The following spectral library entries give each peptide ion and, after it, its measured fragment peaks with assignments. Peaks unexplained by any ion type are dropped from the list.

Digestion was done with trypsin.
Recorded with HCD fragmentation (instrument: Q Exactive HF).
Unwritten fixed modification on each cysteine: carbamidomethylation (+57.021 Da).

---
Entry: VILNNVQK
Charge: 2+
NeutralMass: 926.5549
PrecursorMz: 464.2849
mz_array: [101.071,129.102,130.086,147.113,185.165,213.160,257.161,258.145,275.171,342.177,374.241,441.245,488.283,585.299,602.325,698.387,715.408,828.493]
intensity_array: [5.0,18.9,9.9,16.0,100.0,17.3,8.4,10.7,11.0,16.8,9.1,14.1,9.1,4.8,21.8,6.2,61.8,8.4]
annotation: ["imm Q","y1-H2O+","y1-NH3+","y1+","a2+","b2+","y2-H2O+","y2-NH3+","y2+","int. LNN","y3+","int. LNNV","y4+","y5-NH3+","y5+","y6-NH3+","y6+","y7+"]
Confidence: firm, 99%

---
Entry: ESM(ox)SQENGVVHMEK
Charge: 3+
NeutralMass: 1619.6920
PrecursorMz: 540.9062
mz_array: [102.056,110.072,129.103,130.087,147.113,189.087,199.072,258.145,276.156,346.106,368.178,407.196,512.748,544.254,576.775,643.325,799.413,913.459,1042.491]
intensity_array: [37.7,30.1,56.5,25.1,42.8,26.4,25.2,13.1,18.6,30.4,23.1,48.3,18.1,54.2,14.9,100.0,40.3,31.4,21.0]
annotation: ["a1+","imm H","y1-H2O+","y1-NH3+","y1+","a2+","b2-H2O+","y2-H2O+","y2+","b3-H2O+","int. VHM","y3+","y9-H2O++","y4+","y10-H2O++","y5+","y7+","y8+","y9+"]
Confidence: firm, 99%